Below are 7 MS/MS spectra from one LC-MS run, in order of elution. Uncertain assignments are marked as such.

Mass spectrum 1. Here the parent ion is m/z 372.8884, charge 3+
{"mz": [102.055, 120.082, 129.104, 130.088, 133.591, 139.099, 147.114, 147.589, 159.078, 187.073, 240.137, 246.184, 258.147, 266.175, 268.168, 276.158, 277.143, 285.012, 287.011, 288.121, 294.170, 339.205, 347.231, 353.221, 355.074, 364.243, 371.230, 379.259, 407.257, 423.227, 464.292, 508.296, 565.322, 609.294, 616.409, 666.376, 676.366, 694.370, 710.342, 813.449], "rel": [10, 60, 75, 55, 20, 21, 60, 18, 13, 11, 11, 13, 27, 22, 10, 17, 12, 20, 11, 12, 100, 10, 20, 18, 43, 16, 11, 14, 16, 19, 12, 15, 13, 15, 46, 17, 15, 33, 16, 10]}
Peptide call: RHITM[Oxidation]LSIK picked at isotope +2 (confidence 95%)
What each peak is:
147.114,y1
347.231,y3
294.170,b2
147.589,b2++
407.257,b3
508.296,b4
129.104,y1-H2O
130.088,y1-NH3
276.158,b2-H2O
277.143,b2-NH3
266.175,a2
379.259,a3

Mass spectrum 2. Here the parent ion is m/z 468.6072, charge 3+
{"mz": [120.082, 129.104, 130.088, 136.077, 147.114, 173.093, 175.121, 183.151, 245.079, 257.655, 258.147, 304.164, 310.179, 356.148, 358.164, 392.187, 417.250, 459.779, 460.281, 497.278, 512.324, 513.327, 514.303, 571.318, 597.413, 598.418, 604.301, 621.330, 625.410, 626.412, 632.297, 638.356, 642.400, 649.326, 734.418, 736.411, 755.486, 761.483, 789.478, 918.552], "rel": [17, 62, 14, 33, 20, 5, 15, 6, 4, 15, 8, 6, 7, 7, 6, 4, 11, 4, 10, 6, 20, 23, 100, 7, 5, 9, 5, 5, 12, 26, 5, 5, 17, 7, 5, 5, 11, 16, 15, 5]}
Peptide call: KEDLYLKPIQ[Deamidated]R (confidence 99%)
What each peak is:
175.121,y1
304.164,y2
417.250,y3
514.303,y4
257.655,y4++
642.400,y5
755.486,y6
918.552,y7
459.779,y7++
638.356,y10++
258.147,b2
649.326,b5
497.278,y4-NH3
356.148,b3-NH3
632.297,b5-NH3
621.330,a5
245.079,int(ED)
358.164,int(EDL)
392.187,int(DLY)
136.077,imm(Y)

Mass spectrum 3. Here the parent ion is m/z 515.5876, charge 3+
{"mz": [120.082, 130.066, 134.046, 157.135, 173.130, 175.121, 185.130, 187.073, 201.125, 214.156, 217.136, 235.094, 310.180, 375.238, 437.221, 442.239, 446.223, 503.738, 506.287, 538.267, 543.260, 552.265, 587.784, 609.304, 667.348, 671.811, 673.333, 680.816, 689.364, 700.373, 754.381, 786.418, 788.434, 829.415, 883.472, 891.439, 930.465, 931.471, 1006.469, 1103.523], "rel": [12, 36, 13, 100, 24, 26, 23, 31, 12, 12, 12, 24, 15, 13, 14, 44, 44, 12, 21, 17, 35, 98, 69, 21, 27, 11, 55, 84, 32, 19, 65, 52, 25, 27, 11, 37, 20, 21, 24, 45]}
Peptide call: ALGEAPDHSYESLR (confidence 99%)
What each peak is:
175.121,y1
375.238,y3
667.348,y5
754.381,y6
891.439,y7
446.223,y7++
1006.469,y8
503.738,y8++
1103.523,y9
552.265,y9++
587.784,y10++
680.816,y12++
185.130,b2
437.221,y7-H2O++
543.260,y9-H2O++
671.811,y12-H2O++
157.135,a2
214.156,a3
173.130,int(SL-CO)
187.073,int(GE)
201.125,int(SL)

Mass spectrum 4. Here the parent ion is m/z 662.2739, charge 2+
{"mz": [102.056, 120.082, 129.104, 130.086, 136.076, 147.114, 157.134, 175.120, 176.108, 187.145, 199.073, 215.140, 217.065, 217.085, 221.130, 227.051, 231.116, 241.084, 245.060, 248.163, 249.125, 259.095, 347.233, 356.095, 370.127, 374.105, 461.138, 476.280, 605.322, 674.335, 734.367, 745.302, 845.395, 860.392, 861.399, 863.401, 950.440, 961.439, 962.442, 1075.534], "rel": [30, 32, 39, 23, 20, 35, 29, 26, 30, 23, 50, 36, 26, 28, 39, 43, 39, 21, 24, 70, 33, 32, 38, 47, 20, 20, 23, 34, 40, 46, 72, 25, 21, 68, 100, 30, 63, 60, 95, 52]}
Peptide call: C[Pyro-carbamidomethyl]TESEEEEVTK (confidence 75%)
What each peak is:
147.114,y1
248.163,y2
347.233,y3
476.280,y4
605.322,y5
734.367,y6
863.401,y7
950.440,y8
245.060,b2
374.105,b3
461.138,b4
129.104,y1-H2O
130.086,y1-NH3
845.395,y7-H2O
227.051,b2-H2O
356.095,b3-H2O
217.065,a2
102.056,imm(E)

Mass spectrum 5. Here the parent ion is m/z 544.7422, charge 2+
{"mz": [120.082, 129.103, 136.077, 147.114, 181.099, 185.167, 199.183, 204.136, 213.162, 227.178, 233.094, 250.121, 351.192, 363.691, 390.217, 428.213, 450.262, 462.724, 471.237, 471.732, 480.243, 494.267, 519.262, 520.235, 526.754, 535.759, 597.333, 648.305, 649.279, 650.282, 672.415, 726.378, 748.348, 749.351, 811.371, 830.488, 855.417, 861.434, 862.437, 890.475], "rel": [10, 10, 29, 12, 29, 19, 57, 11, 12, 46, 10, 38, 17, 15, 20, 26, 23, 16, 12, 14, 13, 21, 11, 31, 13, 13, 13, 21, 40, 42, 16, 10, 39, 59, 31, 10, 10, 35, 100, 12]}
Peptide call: NYYEQ[Deamidated]WGK (confidence 95%)
What each peak is:
147.114,y1
204.136,y2
390.217,y3
519.262,y4
648.305,y5
811.371,y6
129.103,y1-H2O
250.121,a2
136.077,imm(Y)

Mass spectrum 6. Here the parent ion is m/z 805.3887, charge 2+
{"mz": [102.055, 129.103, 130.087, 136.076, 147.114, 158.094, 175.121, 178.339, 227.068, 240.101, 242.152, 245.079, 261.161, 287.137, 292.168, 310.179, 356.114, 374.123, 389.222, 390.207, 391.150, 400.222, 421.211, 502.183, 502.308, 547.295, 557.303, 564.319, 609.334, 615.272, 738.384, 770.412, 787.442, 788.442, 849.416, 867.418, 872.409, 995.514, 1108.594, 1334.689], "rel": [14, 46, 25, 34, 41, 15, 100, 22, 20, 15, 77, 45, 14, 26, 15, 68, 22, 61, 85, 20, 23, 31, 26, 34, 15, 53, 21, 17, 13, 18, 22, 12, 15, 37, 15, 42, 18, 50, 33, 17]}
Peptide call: [Formyl]-SEEQLKEEGIEYK (confidence 90%)
What each peak is:
147.114,y1
310.179,y2
609.334,y5
867.418,y7
995.514,y8
1108.594,y9
245.079,b2
374.123,b3
502.183,b4
615.272,b5
872.409,b7
129.103,y1-H2O
130.087,y1-NH3
292.168,y2-H2O
421.211,y3-H2O
227.068,b2-H2O
356.114,b3-H2O
242.152,int(QL)
102.055,imm(E)
136.076,imm(Y)

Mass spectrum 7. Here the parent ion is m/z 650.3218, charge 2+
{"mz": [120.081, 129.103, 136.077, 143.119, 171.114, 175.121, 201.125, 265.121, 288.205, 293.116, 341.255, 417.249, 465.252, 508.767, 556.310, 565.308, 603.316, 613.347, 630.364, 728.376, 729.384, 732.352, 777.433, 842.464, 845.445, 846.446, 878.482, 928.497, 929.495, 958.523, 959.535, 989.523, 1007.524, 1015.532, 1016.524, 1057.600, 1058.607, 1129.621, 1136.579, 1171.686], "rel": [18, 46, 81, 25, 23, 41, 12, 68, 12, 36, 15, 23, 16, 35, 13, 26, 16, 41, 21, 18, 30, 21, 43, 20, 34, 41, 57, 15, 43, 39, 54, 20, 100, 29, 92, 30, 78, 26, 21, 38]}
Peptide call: YQ[Deamidated]ETFNVIER (confidence 99%)
What each peak is:
175.121,y1
417.249,y3
630.364,y5
777.433,y6
878.482,y7
1007.524,y8
1136.579,y9
293.116,b2
989.523,y8-H2O
265.121,a2
120.081,imm(F)
136.077,imm(Y)

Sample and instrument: Sample: Homo sapiens. Conditions of this sample: strain: RKO; material: cell lysate; health: colorectal cancer; treatment: vehicle (DMSO). Protease used: trypsin. Setup: Orbitrap Fusion Lumos, HCD.